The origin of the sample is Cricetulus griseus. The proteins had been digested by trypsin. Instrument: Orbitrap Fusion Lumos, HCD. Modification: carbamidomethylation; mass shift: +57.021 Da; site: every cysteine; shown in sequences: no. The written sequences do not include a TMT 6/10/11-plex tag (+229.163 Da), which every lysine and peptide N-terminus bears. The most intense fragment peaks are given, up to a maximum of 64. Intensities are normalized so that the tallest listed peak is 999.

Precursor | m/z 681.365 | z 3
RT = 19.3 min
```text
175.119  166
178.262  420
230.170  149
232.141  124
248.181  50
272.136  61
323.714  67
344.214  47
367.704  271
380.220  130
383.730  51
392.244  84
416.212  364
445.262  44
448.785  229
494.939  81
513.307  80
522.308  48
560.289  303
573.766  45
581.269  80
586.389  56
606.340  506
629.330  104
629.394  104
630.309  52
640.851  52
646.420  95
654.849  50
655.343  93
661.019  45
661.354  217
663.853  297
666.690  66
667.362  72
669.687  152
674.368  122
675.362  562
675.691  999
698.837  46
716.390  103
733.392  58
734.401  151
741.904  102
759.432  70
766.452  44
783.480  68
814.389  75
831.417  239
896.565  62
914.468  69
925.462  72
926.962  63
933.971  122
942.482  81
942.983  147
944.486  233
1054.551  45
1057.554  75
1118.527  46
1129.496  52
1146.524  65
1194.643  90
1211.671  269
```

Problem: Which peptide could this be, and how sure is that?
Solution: NTDRN[Deamidated]GEELHGGKR (prob. 0.99)

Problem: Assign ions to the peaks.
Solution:
m/z 175.119: y1
m/z 646.420: y4
m/z 323.714: y4^2+
m/z 783.480: y5
m/z 392.244: y5^2+
m/z 896.565: y6
m/z 448.785: y6^2+
m/z 513.307: y7^2+
m/z 1211.671: y9
m/z 606.340: y9^2+
m/z 663.853: y10^2+
m/z 741.904: y11^2+
m/z 494.939: y11^3+
m/z 344.214: b1
m/z 445.262: b2
m/z 560.289: b3
m/z 716.390: b4
m/z 831.417: b5
m/z 416.212: b5^2+
m/z 1146.524: b8
m/z 573.766: b8^2+
m/z 630.309: b9^2+
m/z 698.837: b10^2+
m/z 629.394: y4-NH3
m/z 766.452: y5-NH3
m/z 383.730: y5-NH3^2+
m/z 1194.643: y9-NH3
m/z 654.849: y10-H2O^2+
m/z 655.343: y10-NH3^2+
m/z 733.392: y11-NH3^2+
m/z 814.389: b5-NH3
m/z 1129.496: b8-NH3
m/z 1118.527: a8
m/z 675.362: precursor-H2O^3+
m/z 675.691: precursor-NH3^3+
m/z 272.136: int DR
m/z 230.170: tag ion